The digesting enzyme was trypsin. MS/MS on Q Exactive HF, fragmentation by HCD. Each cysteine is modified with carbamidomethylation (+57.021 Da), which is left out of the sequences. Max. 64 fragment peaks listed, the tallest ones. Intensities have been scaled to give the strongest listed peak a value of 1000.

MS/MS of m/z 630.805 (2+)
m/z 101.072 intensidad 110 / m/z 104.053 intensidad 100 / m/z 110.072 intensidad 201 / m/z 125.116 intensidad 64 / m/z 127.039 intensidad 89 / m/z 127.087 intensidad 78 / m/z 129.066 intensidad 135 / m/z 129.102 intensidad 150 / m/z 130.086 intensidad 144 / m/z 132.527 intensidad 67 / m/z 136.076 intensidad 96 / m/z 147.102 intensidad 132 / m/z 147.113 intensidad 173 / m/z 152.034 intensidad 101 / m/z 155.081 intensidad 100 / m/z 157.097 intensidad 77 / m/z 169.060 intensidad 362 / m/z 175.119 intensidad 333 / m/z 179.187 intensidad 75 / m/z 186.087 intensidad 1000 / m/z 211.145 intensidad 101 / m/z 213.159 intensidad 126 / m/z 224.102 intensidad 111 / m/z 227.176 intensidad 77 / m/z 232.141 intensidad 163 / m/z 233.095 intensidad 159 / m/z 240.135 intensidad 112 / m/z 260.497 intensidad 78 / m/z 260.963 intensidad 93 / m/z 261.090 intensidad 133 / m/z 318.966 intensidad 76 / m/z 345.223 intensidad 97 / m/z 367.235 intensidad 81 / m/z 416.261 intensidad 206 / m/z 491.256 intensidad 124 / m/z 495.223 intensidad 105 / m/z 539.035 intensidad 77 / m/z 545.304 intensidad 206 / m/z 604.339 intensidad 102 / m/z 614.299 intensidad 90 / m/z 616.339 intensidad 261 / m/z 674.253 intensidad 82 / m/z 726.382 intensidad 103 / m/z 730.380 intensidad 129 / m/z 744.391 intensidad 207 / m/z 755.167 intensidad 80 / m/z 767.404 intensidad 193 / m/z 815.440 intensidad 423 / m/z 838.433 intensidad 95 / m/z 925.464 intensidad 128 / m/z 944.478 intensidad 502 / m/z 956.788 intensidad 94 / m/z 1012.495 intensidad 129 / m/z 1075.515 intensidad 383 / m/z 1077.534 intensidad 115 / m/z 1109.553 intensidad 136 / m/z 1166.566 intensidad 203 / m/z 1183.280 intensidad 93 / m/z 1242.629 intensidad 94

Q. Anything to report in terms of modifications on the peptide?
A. No reportable modification.

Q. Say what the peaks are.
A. {"101.072": "imm Q", "104.053": "imm M", "169.060": "b2-NH3", "175.119": "y1", "186.087": "b2", "232.141": "y2", "233.095": "internal ME-CO", "261.090": "internal ME", "345.223": "y3", "416.261": "y4", "545.304": "y5", "616.339": "y6", "726.382": "y7-H2O", "744.391": "y7", "815.440": "y8", "944.478": "y9", "1075.515": "y10"}

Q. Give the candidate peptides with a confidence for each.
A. GQMEAQAEALGR [firm]

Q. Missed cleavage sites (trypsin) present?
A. No.

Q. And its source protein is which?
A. Translin-associated factor X-interacting protein 1 N-terminal domain-containing protein (CHLRE_14g627650v5, A0A2K3CYI2), residues 188 to 199.

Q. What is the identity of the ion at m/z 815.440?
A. m/z 815.440 is y8: the last 8 residues (AQAEALGR), charge 1+.

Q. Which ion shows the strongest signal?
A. Peak m/z 186.087 -> b2: the first 2 residues (GQ), charge 1+.